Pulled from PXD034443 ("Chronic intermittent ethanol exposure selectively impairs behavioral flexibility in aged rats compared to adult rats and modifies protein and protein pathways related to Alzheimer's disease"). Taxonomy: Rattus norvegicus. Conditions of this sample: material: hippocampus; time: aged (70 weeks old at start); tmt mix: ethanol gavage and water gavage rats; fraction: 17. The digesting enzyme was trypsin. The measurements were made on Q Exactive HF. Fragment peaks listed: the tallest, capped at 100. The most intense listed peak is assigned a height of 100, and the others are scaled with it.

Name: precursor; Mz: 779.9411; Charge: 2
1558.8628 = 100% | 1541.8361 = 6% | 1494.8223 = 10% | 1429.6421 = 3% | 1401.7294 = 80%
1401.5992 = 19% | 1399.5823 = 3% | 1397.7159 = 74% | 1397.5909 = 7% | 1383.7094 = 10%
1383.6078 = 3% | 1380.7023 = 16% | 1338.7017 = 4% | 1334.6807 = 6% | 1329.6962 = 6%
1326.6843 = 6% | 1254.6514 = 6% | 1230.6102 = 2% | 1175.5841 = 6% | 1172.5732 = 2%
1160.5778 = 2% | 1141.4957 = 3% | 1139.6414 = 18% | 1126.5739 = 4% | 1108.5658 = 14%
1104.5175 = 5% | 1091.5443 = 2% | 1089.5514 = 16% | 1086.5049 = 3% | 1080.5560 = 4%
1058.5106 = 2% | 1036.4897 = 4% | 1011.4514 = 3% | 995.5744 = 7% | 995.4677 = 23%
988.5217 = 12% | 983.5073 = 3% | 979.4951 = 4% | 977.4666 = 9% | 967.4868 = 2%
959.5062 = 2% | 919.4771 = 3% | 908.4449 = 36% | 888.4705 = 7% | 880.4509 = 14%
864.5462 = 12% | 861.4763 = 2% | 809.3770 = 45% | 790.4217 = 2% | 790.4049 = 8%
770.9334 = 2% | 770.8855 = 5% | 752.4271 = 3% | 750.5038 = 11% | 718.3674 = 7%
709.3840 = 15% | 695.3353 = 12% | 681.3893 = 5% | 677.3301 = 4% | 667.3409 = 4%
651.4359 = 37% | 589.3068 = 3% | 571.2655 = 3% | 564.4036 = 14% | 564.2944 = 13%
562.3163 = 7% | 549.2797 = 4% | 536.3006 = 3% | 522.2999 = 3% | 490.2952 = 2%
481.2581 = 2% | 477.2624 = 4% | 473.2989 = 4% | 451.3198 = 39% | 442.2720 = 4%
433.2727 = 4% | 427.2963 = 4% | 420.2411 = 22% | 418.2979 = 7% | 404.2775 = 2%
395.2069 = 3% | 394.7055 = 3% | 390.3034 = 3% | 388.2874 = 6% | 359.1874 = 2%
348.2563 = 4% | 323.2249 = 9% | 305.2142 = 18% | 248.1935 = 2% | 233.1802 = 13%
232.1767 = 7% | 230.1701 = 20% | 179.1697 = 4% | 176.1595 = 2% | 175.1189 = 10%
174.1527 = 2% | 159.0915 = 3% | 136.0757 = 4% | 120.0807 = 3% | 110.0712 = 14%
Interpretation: (tmtpro)-DGSMNVSLK(tmtpro)
Confidence in the match: very high, 99%
Monoisotopic mass: 1557.8682 Da; Intensity explained: 33%; Neutral mass: 1557.868 Da; Residues the ladder does not order: none
Assignments: b5 = 809.3770 | y1 = 451.3198 | y3 = 651.4359 | b6 = 908.4449 | b1 = 420.2411 | cleaved tag = 305.2142 | y8 = 1139.6414 | b8 = 1108.5658 | y2 = 564.4036 | a6 = 880.4509 | b3 = 564.2944 | y5 = 864.5462 | b4 = 695.3353 | y4 = 750.5038 | b7-H2O = 977.4666 | b4-H2O = 677.3301 | b2 = 477.2624 | a4 = 667.3409 | a3 = 536.3006 | precursor-H2O^2 = 770.9334 | b8-NH3 = 1091.5443